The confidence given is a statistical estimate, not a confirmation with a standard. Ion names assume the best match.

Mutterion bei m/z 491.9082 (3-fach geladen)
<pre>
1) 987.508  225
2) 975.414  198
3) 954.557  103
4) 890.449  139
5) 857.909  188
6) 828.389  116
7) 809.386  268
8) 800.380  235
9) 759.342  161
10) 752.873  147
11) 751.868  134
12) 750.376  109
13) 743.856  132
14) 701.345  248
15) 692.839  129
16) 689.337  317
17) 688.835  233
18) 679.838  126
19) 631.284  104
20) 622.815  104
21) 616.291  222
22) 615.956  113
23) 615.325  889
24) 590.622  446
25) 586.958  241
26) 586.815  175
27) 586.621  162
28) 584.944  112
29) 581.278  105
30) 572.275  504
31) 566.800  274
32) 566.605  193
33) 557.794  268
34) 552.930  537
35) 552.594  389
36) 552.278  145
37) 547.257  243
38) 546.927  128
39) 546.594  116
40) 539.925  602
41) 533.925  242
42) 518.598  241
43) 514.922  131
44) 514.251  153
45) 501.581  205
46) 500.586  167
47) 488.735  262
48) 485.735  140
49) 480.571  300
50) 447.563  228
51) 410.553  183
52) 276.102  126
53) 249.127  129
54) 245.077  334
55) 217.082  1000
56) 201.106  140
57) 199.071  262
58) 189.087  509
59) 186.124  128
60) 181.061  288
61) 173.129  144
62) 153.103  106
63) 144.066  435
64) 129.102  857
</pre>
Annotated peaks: 276.10 y2 | 689.34 y5 | 987.51 y8 | 586.82 y10++ | 615.33 y11++ | 410.55 y11+++ | 245.08 b2 | 679.84 b12++ | 217.08 a2
Candidates: {"DEGGKGQLERKC(+57.02)P": "99%"}
Modified residues: carbamidomethylation on C12
Elemental formula: C59H100N20O22S
Calculated mass: 1472.7042 Da
Error: -1.0 ppm
Matched intensity: 21%
Backbone bonds with an ion: 6 of 12
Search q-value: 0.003
Protein: Actin-like protein 6A isoform X1 (LOC113499955, A0A7E5W841)
Location: 432-444
Observed mass: 1472.703 Da

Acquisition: The biological source of the sample is Trichoplusia ni. Sample conditions: strain: High Five cells; material: purified recombinant human UBR4/KCMF1/CALM1 complex with copurified insect proteins; extract: HisTrap affinity and size-exclusion purification. Proteins were subjected to digestion with Asp-N. Instrument: Orbitrap Exploris 480 (fragmentation by HCD).